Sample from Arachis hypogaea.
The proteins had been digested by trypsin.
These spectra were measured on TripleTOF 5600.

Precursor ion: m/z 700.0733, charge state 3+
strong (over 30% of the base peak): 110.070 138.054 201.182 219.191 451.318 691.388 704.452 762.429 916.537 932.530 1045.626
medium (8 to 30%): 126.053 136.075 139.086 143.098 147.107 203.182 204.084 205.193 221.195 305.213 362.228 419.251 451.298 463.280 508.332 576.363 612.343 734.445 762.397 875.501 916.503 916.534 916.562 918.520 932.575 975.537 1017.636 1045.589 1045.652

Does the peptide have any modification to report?
Reportable modification: yes; an iTRAQ 8-plex tag on the N-terminus and an iTRAQ 8-plex tag on K15.

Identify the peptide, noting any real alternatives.
[iTRAQ8plex]-GTLDAIGLHPDGPVK[iTRAQ8plex] (confident)

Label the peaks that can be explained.
110.07 Imm-H, 305.21 tag ion, 362.23 b1, 451.32 y1, 463.28 b2, 576.36 b3, 691.39 b4, 704.45 y4, 762.43 b5, 875.50 b6, 916.54 y6, 932.53 b7, 1045.63 b8

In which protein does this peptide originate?
Protein-lysine N-methyltransferase Ahy_B04g071885 (Ahy_B04g071885, A0A444ZLW1), residues 263 to 277.